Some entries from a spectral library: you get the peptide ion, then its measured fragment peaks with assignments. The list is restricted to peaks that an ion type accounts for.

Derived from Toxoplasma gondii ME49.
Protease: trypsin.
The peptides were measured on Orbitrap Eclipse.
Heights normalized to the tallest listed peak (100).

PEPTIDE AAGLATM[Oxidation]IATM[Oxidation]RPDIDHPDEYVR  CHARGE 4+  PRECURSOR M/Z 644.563
110.071	23	imm(H)
115.086	44	a(2)
143.081	51	b(2)
175.119	16	y(1)
200.103	64	b(3)
242.150	20	int AGL
285.192	39	a(4)
313.187	21	b(4)
389.691	45	y(6)^2
458.215	12	y(7)^2
566.294	30	y(4)
572.275	20	y(9)^2
610.952	16	y(15)^3
648.651	16	y(16)^3
681.329	18	y(5)
697.661	27	y(17)^3
731.348	52	y(18)^3
755.022	39	y(19)^3
778.376	100	y(6)
848.410	18	y(14)-CH4SO^2
880.412	24	y(14)^2
880.909	29	y(14)^2 13C
915.434	65	y(7)
940.472	42	y(16)-CH4SO^2
972.477	30	y(16)^2
972.971	53	y(16)^2 13C
1045.978	15	y(17)^2
Reliability: 99%

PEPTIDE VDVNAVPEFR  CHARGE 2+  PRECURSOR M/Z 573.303
120.080	7	imm(F)
158.092	5	y(1)-NH3
175.118	13	y(1)
186.087	5	int NA
187.107	13	a(2)
214.118	9	int VN
215.102	23	b(2)
285.155	16	int VNA
314.172	4	b(3)
322.187	23	y(2)
329.145	6	int DVN
400.182	11	int DVNA
411.183	5	b(4)-NH3
428.214	4	b(4)
482.222	6	b(5)-NH3
499.251	10	b(5)
531.258	11	y(4)-NH3
548.283	98	y(4)
647.350	42	y(5)
701.357	4	y(6)-NH3
718.387	39	y(6)
815.402	7	y(7)-NH3
832.439	100	y(7)
914.474	4	y(8)-NH3
931.495	21	y(8)
1029.502	6	y(9)-NH3
1046.526	20	y(9)
Reliability: 99%